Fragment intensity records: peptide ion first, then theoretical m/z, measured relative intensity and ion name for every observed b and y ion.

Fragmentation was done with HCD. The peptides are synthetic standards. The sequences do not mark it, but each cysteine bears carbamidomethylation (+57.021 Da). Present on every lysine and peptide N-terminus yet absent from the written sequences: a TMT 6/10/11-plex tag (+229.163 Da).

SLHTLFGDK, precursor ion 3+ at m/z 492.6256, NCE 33
284.176=51 b3^2
317.202=6 b1
334.700=85 b4^2
376.276=58 y1
391.242=13 b5^2
430.286=33 b2
464.776=4 b6^2
491.303=13 y2
493.287=27 b7^2
548.324=74 y3
567.345=21 b3
668.393=10 b4
695.393=100 y4
808.477=17 y5

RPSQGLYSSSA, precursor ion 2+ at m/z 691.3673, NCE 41
177.087=75 y2
264.119=10 y3
351.151=4 y4
378.222=94 b5^2
386.271=40 b1
434.764=100 b6^2
516.295=73 b7^2
559.811=49 b8^2
570.356=10 b3
603.327=18 b9^2
646.843=4 b10^2
698.415=10 b4
755.436=71 b5
868.520=88 b6
996.463=6 y10
1031.583=24 b7
1118.616=7 b8
1205.648=5 b9

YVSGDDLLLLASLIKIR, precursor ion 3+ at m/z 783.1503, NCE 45
175.119=11 y1
288.203=3 y2
393.234=24 b1
492.302=17 b2
515.353=1 y7^2
571.895=3 y8^2
579.334=9 b3
628.437=7 y9^2
636.355=4 b4
645.461=3 y3
741.521=4 y11^2
751.382=15 b5
758.545=4 y4
866.409=100 b6
871.629=4 y5
958.661=12 y6
979.493=36 b7
1029.698=21 y7
1092.578=15 b8
1142.782=16 y8
1205.661=4 b9
1255.866=10 y9
1368.950=3 y10
1482.034=1 y11

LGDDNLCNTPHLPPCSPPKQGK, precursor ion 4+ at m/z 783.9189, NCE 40
343.254=25 b1
371.578=5 y6^3
376.276=53 y1
400.276=9 b2
433.297=21 y2
459.810=5 y4^2
486.283=4 y9^3
508.337=16 y5^2
515.303=33 b3
518.634=11 y10^3
556.863=83 y6^2
561.356=19 y3
600.379=35 y7^2
630.330=54 b4
680.395=24 y8^2
728.921=69 y9^2
733.848=10 b11^2
744.373=92 b5
777.447=100 y10^2
790.390=4 b12^2
857.457=77 b6
918.614=6 y4
1015.666=23 y5
1017.487=33 b7
1112.719=40 y6
1131.530=33 b8
1199.751=11 y7
1232.578=28 b9
1359.782=8 y8

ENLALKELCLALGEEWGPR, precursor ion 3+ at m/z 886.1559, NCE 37
175.119=38 y1
329.193=25 y3
359.213=50 b1
473.256=38 b2
515.273=100 y4
564.363=50 b6^2
586.340=38 b3
628.884=100 b7^2
644.315=38 y5
657.377=38 b4
685.426=50 b8^2
765.442=100 b9^2
770.461=38 b5
773.358=12 y6
821.984=75 b10^2
830.379=50 y7
857.502=100 b11^2
914.044=38 b12^2
942.555=25 b13^2
943.463=38 y8
944.003=25 y14^2
1000.545=25 y15^2
1007.076=38 b14^2
1014.500=62 y9
1036.064=38 y16^2
1071.598=50 b15^2
1092.606=12 y17^2
1127.584=38 y10
1149.628=38 y18^2
1241.674=38 b18^2
1287.615=50 y11
1529.742=38 y13

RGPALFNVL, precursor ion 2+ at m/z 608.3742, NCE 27
132.102=2 y1
231.170=5 y2
345.213=1 y3
362.737=3 b5^2
386.271=3 b1
436.271=4 b6^2
443.293=1 b2
493.293=48 b7^2
542.827=100 b8^2
611.383=1 b4
724.467=3 b5
871.535=3 b6
985.578=5 b7

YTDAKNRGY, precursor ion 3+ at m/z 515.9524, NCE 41
182.081=16 y1
239.103=7 y2
393.234=24 b1
395.204=6 y3
469.274=57 y6^2
494.281=13 b2
509.247=8 y4
519.305=38 b5^2
576.327=18 b6^2
577.312=15 y8^2
609.308=100 b3
680.345=11 b4
1052.569=5 y7

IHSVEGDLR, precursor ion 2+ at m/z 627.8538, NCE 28
175.119=7 y1
288.203=100 y2
343.254=12 b1
456.730=1 y8^2
460.251=5 y4
480.313=5 b2
484.256=4 b7^2
567.345=3 b3
589.294=1 y5
666.414=3 b4
688.362=1 y6
775.394=4 y7
795.456=4 b5
912.453=9 y8
967.505=46 b7
1080.589=2 b8

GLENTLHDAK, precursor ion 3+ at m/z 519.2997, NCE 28
350.203=100 y4^2
376.276=12 y1
400.276=3 b2
406.745=7 y5^2
447.313=39 y2
457.269=2 y6^2
497.780=28 b7^2
514.290=8 y7^2
529.318=9 b3
555.293=30 b8^2
562.340=68 y3
590.812=5 b9^2
643.361=10 b4
699.399=33 y4
744.409=28 b5
812.483=2 y5
857.493=31 b6

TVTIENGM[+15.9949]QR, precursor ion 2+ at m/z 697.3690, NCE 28
175.119=47 y1
303.178=16 y2
331.218=98 b1
430.286=100 b2
531.334=67 b3
621.277=64 y5
750.320=26 y6
773.461=97 b5
863.404=16 y7
887.504=28 b6
944.525=21 b7
964.452=52 y8
1063.520=32 y9
1091.560=14 b8